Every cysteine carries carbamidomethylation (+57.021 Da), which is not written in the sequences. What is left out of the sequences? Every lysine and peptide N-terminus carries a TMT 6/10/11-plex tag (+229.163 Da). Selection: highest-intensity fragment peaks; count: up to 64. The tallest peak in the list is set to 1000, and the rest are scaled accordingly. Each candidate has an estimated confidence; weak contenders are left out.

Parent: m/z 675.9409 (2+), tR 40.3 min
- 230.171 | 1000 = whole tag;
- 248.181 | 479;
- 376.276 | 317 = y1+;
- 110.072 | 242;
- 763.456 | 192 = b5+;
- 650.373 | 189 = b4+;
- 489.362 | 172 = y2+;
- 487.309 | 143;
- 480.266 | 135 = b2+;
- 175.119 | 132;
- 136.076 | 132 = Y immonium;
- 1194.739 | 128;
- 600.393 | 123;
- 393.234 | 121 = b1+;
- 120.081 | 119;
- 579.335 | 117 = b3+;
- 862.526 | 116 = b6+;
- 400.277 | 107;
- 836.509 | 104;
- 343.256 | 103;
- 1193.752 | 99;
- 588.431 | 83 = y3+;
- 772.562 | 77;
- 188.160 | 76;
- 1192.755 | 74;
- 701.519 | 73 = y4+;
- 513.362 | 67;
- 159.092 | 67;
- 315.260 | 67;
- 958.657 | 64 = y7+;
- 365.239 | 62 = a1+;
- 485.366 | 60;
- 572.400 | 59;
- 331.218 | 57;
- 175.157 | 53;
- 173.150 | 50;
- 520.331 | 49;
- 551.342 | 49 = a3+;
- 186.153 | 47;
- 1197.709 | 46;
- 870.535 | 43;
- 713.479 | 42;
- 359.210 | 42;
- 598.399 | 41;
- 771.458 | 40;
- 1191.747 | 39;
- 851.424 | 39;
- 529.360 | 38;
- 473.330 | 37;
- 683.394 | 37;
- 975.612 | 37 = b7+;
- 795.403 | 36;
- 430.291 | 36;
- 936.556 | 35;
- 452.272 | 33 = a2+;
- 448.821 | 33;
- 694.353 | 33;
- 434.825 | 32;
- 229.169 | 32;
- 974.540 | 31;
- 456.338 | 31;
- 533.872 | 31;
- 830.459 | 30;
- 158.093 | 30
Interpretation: YSVALVLK
Confidence: 99%
Alternatives: none
PTMs: only the fixed ones
Error: -1.2 ppm
Intensity explained: 46%
Taxon: Homo sapiens
Observed mass: 1349.867 Da
Residues whose order the peaks leave open: none

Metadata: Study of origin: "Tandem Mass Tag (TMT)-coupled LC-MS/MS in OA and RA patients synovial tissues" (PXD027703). Sampled organism(s): Homo sapiens. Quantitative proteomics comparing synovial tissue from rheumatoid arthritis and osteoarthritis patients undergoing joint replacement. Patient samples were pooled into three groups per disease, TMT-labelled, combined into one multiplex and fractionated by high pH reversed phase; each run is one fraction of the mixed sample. Sample conditions: run type: fraction series; material: synovial tissue; mixed groups: rheumatoid arthritis pools and osteoarthritis pools; extract: high pH reversed-phase peptide fraction. Proteins were proteolysed with trypsin. Instrument = Q Exactive; fragmentation = HCD.